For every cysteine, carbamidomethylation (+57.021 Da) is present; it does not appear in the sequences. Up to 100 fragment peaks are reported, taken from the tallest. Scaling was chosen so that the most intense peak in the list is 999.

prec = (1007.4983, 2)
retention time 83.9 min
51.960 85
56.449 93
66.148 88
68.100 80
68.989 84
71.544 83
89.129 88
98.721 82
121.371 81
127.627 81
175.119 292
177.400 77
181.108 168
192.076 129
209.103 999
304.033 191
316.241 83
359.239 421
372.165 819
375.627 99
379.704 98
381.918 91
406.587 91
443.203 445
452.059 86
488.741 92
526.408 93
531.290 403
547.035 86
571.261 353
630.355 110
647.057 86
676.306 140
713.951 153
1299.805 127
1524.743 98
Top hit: AHYAQGQQLWNSVGDALR, probability 0.90
Molecular formula: C88H132N28O27
Mass error: +0.2 ppm
Bond coverage: 8 of 17
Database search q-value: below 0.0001
Precursor neutral mass: 2012.982 Da
Matched peaks: 175.12 is y1; 181.11 is a2; 209.10 is b2; 359.24 is y3; 372.17 is b3; 443.20 is b4; 531.29 is y5; 571.26 is b5; 630.36 is y6

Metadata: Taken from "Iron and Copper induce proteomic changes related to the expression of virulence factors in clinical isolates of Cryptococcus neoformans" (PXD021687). Origin (species): Cryptococcus neoformans VNI. The enzyme used for digestion was trypsin. The mass spectrometer used for acquisition was Q Exactive HF.